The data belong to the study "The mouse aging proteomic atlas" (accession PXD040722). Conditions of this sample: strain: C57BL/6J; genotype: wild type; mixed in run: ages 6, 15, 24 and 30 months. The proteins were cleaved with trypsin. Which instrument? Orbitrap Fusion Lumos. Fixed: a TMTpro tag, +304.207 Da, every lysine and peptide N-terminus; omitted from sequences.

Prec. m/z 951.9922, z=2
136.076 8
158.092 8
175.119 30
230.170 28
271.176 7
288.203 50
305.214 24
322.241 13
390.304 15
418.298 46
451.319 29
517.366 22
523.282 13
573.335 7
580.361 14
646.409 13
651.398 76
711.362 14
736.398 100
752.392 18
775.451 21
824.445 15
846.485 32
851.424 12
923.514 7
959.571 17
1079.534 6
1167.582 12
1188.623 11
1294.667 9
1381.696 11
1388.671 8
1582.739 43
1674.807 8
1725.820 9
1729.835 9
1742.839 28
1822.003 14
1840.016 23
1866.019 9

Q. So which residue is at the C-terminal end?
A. Arginine, i.e. R.

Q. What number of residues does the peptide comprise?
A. Length: 13 residues.

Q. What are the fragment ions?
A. 175.119 = y(1) +R, 288.203 = y(2) +L, 573.335 = y(5) +GVE, 736.398 = y(6) +Y, 851.424 = y(7) +D, 1079.534 = y(9) +VE, 523.282 = b(1) +W(diox), 711.362 = b(3) +ST, 824.445 = b(4) +L, 923.514 = b(5) +V, 1167.582 = b(7) +ED, 158.092 = y(1)-NH3, 271.176 = y(2)-NH3, 136.076 = Y immonium, 305.214 = cleaved tag

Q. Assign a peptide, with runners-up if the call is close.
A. W(diox)STLVEDYGVELR - strong